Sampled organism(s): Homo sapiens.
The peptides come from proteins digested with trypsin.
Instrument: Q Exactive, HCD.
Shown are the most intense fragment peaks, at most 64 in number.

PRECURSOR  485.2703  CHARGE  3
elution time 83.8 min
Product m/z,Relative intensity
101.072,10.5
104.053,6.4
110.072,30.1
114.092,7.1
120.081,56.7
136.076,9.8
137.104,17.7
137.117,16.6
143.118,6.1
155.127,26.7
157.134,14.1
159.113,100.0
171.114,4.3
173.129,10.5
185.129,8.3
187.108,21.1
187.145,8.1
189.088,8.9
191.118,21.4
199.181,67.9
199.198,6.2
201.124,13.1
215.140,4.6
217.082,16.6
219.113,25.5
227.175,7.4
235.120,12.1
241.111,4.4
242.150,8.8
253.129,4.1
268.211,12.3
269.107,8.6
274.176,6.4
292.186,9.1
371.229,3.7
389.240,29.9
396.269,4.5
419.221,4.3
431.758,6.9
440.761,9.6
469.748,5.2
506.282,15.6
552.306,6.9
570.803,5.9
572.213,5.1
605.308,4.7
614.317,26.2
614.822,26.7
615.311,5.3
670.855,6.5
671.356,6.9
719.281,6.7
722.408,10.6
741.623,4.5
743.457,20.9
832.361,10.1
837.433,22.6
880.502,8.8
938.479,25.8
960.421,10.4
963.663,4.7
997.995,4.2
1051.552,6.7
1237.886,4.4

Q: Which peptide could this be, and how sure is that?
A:
  LISEMHSFIQIK[+8.0142]: 0.99

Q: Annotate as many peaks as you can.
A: imm. Q 101.072, imm. M 104.053, imm. H 110.072, imm. F 120.081, y1-H2O 137.117, y1 155.127, a2 199.181, b2 227.175, y2 268.211, y3 396.269, y7-H2O^2 431.758, y7^2 440.761, y8^2 506.282, y9^2 570.803, y10-H2O^2 605.308, y10^2 614.317, y10^2+i 614.822, y11^2 670.855, y11^2+i 671.356, y6 743.457, y7 880.502